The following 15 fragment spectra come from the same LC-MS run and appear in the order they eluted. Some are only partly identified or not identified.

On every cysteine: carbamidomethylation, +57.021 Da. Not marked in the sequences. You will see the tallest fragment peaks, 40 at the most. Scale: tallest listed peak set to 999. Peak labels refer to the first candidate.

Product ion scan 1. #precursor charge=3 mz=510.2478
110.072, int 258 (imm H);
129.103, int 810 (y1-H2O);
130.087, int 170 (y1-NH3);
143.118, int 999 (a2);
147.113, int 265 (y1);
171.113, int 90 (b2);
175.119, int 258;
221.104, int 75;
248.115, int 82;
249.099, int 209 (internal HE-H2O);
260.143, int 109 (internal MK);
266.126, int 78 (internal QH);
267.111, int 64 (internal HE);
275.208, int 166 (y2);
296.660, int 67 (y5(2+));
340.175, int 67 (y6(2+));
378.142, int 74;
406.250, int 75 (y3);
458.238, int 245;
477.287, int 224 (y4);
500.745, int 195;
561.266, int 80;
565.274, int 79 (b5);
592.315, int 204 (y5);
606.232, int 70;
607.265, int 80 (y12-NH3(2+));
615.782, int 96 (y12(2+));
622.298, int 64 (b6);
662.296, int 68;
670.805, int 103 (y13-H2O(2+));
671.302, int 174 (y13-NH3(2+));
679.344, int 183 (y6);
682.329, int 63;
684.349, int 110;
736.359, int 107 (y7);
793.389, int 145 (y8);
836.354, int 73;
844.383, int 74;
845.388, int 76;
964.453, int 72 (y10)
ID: GIQHEGNGGSDAMKK
ID confidence: fairly high
Calculated mass: 1527.7100 Da | Neutral mass: 1527.722 Da

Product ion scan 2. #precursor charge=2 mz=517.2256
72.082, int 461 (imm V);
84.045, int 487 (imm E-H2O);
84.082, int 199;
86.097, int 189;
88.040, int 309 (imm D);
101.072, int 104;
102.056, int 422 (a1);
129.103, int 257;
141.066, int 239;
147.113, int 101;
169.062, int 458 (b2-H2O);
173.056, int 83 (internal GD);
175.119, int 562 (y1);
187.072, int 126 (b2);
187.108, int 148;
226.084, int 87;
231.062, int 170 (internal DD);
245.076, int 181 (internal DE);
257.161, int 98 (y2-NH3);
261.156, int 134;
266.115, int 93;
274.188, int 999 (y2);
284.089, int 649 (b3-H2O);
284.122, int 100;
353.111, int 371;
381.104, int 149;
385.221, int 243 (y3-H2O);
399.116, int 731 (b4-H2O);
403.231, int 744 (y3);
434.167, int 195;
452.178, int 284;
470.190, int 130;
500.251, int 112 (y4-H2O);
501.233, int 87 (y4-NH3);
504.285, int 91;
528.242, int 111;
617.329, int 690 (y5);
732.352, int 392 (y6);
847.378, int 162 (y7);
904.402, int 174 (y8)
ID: EGDDVDEVR
ID confidence: high
Calculated mass: 1032.4360 Da | Source protein: Uncharacterized protein (FUG_LOCUS407377, A0A4U9EZ64) | Location: 264-272 | Neutral mass: 1032.437 Da

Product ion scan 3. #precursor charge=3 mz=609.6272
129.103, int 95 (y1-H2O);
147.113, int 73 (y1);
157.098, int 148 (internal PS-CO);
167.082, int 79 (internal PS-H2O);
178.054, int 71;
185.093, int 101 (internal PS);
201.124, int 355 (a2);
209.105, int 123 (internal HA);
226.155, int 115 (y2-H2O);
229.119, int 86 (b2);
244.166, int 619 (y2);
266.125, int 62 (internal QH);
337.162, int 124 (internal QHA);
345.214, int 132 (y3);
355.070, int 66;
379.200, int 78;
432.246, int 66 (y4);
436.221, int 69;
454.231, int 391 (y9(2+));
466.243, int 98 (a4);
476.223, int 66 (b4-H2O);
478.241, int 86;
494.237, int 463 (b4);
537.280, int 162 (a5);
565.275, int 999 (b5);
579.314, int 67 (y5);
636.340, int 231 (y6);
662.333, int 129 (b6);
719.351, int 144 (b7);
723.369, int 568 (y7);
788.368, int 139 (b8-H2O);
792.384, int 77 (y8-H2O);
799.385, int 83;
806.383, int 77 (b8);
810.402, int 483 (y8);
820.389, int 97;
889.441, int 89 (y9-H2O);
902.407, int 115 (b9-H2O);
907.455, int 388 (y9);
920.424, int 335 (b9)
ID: DIQHAPGSNPSSGFSTPK
ID confidence: high
Calculated mass: 1825.8595 Da | Neutral mass: 1825.860 Da

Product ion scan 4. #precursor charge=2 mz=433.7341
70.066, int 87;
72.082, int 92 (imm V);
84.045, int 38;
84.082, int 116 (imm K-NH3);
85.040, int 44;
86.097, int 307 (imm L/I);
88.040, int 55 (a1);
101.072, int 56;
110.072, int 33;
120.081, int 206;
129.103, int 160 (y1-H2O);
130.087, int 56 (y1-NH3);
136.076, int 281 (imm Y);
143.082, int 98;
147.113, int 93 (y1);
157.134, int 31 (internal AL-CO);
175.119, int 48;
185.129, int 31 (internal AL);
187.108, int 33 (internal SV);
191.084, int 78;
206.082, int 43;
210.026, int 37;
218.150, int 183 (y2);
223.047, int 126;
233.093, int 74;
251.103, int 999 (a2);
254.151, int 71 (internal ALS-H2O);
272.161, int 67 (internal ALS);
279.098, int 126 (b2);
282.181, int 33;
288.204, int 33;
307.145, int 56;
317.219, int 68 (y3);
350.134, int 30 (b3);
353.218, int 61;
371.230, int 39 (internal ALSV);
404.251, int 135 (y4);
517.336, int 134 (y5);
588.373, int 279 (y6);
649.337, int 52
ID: DYALSVAK
ID confidence: high
Calculated mass: 865.4545 Da | Source protein: Purine nucleoside permease (FUG_LOCUS211552, A0A2H3GIG7) | Location: 178-185 | Neutral mass: 865.454 Da

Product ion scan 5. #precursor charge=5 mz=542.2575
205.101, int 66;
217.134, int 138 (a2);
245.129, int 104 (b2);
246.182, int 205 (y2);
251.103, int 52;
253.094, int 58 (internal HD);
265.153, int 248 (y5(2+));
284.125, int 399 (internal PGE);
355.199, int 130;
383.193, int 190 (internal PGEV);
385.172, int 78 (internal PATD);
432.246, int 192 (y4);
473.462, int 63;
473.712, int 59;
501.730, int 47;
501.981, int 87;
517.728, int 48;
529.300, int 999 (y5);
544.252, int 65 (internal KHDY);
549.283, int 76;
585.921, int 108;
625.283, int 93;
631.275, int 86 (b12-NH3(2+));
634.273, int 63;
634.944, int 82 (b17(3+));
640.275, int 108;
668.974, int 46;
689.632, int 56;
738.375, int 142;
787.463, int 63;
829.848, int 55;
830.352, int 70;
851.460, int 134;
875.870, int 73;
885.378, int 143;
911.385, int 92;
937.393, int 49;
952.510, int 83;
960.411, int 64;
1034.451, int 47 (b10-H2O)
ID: FPATDGYGKDEPEDKHDYIPGEVK
ID confidence: low
Neutral mass: 2706.251 Da
Likely also present: MTLIM[Oxidation]ETTK (2+), giving 625.283 y5, 738.375 y6, 851.460 y7, 952.510 y8

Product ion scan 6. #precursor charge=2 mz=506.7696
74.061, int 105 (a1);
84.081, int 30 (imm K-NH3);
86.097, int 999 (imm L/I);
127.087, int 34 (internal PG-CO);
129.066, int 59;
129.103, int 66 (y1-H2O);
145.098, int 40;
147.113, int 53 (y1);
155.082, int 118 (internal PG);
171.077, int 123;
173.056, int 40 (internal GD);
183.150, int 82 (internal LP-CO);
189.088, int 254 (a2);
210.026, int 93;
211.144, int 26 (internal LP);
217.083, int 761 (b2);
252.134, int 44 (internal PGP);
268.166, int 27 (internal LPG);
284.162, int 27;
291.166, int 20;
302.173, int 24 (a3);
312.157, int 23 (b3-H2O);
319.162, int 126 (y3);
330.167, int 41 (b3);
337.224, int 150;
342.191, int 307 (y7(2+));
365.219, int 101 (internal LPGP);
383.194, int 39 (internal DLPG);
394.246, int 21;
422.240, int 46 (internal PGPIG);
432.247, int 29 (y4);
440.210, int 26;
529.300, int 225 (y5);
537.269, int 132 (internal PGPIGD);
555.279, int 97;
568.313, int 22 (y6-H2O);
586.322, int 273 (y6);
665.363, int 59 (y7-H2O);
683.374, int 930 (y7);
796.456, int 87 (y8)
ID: TDLPGPIGDK
ID confidence: high
Calculated mass: 1011.5237 Da | Source protein: Uncharacterized protein (FUG_LOCUS580702, A0A2H3FWL2) | Location: 6-15 | Neutral mass: 1011.525 Da

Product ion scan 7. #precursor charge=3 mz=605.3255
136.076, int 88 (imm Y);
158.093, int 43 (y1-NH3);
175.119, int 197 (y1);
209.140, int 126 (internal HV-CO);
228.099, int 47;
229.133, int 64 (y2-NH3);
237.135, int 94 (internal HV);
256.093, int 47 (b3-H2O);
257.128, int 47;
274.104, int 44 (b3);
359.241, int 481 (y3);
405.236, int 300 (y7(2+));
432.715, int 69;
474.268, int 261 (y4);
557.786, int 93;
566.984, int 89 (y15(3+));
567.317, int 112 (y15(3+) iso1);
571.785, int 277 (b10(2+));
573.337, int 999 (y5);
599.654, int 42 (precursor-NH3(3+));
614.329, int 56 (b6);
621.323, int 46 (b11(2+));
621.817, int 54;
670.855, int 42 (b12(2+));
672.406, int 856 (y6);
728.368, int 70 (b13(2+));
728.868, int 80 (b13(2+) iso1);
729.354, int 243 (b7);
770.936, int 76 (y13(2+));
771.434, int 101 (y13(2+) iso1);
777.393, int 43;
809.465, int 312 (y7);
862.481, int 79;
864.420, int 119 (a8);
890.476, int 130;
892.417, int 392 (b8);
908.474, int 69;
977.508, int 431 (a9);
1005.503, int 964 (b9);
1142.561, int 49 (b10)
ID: DGTAIRDYIHVVDLAR
ID confidence: high
Calculated mass: 1812.9482 Da | Source protein: UDP-glucose 4-epimerase (FUG_LOCUS18752, A0A4E9EA64) | Location: 249-264 | Neutral mass: 1812.955 Da

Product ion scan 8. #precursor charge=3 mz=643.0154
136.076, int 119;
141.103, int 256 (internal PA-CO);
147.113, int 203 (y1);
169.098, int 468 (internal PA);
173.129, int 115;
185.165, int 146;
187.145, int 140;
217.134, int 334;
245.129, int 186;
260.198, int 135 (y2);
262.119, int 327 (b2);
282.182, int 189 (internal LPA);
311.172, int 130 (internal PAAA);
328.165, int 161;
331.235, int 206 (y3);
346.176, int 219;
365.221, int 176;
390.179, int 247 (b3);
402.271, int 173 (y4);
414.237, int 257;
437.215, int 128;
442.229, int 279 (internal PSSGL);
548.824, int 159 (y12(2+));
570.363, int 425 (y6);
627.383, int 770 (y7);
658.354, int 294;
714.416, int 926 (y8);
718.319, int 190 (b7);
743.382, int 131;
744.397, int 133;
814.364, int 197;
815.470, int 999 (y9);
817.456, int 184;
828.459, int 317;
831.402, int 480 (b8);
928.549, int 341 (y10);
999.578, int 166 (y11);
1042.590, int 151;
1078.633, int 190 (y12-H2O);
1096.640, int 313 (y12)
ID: FNQPSSGLPALTSGPAAALK
ID confidence: high
Calculated mass: 1926.0211 Da | Neutral mass: 1926.024 Da

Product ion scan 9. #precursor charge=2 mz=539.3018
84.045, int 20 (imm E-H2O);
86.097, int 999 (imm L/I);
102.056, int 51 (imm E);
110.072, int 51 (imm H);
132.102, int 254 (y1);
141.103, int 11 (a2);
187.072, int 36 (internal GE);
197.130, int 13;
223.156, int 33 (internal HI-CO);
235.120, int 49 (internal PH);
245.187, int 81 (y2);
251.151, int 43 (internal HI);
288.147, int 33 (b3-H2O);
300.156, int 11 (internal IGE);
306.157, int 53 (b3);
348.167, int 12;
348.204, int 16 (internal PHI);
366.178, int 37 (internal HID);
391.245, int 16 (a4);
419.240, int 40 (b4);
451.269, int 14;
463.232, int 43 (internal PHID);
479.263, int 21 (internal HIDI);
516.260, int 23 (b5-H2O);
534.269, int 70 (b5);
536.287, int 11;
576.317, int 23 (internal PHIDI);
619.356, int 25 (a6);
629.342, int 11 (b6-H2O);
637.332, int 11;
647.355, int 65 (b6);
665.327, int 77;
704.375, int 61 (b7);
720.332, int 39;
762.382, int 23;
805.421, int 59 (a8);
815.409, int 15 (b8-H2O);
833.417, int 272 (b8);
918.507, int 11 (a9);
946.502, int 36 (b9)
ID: APHIDIGEII
ID confidence: high
Calculated mass: 1076.5866 Da | Source protein: Large ribosomal subunit protein mL44 (FUG_LOCUS511907, A0A2H3HRB0) | Location: 374-383 | Neutral mass: 1076.589 Da

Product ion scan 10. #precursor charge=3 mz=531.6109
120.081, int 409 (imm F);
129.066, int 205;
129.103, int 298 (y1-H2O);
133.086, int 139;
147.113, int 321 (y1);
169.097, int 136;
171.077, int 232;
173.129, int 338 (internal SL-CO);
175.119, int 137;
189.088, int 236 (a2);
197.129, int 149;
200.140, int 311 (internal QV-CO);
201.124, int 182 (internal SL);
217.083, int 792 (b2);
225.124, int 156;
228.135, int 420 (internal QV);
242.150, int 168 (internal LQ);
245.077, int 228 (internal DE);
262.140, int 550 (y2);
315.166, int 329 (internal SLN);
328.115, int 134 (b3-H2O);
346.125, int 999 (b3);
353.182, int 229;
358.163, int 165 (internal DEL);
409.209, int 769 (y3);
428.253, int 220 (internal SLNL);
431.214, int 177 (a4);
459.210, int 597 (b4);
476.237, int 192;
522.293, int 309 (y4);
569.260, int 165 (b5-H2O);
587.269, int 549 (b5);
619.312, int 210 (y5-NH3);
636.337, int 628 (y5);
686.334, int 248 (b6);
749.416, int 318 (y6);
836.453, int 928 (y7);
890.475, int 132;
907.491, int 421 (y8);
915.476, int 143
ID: TDELQVASLNLFDK
ID confidence: high
Calculated mass: 1591.8094 Da | Source protein: Iron-sulfur cluster biogenesis chaperone, mitochondrial (FUG_LOCUS356128, A0A2H3G1T1) | Location: 634-647 | Neutral mass: 1591.811 Da

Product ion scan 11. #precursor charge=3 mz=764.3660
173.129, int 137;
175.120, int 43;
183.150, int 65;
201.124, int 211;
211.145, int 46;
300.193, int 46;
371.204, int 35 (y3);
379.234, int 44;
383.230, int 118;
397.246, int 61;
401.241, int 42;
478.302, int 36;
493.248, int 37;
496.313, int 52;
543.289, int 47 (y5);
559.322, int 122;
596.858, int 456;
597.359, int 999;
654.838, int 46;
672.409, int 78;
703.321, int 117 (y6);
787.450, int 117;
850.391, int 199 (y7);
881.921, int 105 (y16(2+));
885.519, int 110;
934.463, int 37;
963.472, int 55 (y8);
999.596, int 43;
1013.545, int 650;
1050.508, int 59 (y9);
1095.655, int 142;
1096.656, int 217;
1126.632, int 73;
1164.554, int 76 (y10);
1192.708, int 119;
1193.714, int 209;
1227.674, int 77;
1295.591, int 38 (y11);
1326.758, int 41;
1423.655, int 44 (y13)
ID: VGPSSTPLEGAMNSLFCATSHK
ID confidence: fairly high
Calculated mass: 2290.0722 Da | Source protein: Oxidoreductase (FUG_LOCUS145366, A0A679P7I8) | Location: 254-275 | Neutral mass: 2290.076 Da
Likely also present: TVVTLPEPFASIPR (2+), giving 175.120 y1, 201.124 b2, 300.193 b3, 401.241 b4, 787.450 y7, 1013.545 y9, 1126.632 y10, 1227.674 y11

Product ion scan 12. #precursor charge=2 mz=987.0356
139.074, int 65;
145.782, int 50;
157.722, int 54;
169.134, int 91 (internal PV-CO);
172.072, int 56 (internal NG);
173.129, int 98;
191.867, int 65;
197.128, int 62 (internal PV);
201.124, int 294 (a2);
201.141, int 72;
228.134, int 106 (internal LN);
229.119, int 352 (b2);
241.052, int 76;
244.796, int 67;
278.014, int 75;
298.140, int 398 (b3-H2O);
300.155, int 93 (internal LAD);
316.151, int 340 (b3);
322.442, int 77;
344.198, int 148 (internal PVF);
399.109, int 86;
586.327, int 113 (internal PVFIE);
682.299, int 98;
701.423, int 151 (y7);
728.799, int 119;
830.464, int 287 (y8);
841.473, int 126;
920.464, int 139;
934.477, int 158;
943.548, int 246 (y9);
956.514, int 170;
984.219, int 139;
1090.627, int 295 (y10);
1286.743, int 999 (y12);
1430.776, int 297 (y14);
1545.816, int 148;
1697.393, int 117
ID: VESLNGSPVFIEALADIAK
ID confidence: fairly high
Calculated mass: 1972.0517 Da | Source protein: Ferrochelatase (FUG_LOCUS541751, A0A2H3HB20) | Location: 361-379 | Neutral mass: 1972.057 Da

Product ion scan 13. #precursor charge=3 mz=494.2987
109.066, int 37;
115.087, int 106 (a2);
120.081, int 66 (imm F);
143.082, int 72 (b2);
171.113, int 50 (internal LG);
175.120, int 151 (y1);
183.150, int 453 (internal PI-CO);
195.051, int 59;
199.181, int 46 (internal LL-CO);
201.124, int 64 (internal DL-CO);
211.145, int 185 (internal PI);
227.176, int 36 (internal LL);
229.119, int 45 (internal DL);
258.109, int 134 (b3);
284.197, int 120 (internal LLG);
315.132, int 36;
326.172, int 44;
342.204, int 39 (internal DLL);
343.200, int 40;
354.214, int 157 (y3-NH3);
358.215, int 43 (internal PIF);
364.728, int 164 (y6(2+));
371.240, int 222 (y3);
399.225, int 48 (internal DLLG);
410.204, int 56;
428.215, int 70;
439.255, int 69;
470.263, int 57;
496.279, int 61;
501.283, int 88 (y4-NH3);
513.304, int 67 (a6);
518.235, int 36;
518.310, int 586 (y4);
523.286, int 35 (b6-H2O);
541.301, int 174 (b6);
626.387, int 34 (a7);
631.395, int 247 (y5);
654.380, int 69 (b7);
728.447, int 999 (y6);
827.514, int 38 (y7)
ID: AADLLGLVPIFPVR
ID confidence: fairly high
Alternatives: AADLGLLVPIFPVR - very low
These differ by one swap of neighbours.
Calculated mass: 1479.8813 Da | Source protein: OBG-type G domain-containing protein (FUG_LOCUS179098, A0A4E9DSS6) | Location: 347-360 | Neutral mass: 1479.874 Da

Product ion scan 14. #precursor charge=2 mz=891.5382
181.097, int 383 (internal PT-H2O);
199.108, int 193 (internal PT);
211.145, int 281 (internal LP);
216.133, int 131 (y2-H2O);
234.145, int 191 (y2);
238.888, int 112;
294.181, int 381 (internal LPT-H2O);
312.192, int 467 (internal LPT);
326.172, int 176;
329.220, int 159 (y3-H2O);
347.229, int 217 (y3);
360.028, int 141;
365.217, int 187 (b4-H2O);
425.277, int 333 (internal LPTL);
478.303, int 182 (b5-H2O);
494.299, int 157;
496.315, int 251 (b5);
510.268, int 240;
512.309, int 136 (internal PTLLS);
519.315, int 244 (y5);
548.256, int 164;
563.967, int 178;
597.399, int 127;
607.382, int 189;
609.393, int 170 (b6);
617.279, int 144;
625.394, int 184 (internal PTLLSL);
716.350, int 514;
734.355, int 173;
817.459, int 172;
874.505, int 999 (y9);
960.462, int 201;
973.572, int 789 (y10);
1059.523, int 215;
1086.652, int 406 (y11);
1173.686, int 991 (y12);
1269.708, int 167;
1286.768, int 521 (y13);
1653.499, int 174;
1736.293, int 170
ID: ALPTLLSLVGLNATAISK
ID confidence: fairly high
Calculated mass: 1781.0662 Da | Source protein: Fatty acid hydroxylase domain-containing protein (FUG_LOCUS477624, A0A2H3HGS1) | Location: 147-164 | Neutral mass: 1781.062 Da

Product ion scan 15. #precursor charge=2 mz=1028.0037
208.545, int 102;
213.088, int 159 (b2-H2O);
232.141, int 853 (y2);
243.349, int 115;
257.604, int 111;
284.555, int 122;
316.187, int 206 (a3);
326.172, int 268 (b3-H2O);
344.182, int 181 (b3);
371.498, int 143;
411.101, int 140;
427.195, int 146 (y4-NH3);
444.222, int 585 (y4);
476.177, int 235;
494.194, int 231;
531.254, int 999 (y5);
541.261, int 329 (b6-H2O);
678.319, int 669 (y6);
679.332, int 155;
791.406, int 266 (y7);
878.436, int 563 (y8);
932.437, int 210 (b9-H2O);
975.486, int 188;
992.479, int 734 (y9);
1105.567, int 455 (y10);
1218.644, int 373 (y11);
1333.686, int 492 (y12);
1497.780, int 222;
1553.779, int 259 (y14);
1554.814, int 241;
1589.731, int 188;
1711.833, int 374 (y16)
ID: [Acetyl]-TSIGTGYDLLNSIFSPDGR
ID confidence: high
Calculated mass: 2053.9956 Da | Source protein: Proteasome subunit alpha type (FUG_LOCUS145485, A0A4U9EMS7) | Location: 2-20 | Neutral mass: 2053.993 Da

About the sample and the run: The sample was taken from Fusarium graminearum. The study characterises heat shock-induced stress granule-like structures in the wheat pathogen Fusarium graminearum, using purification followed by RNA-seq and proteomics. Proteins in the stress granule-enriched fraction were compared with whole-cell lysate under heat shock to find putative stress granule components, such as the mRNA export factor FgYra1. The sample: extract: stress granule-enriched fraction. Enzyme: trypsin. Recorded on Q Exactive.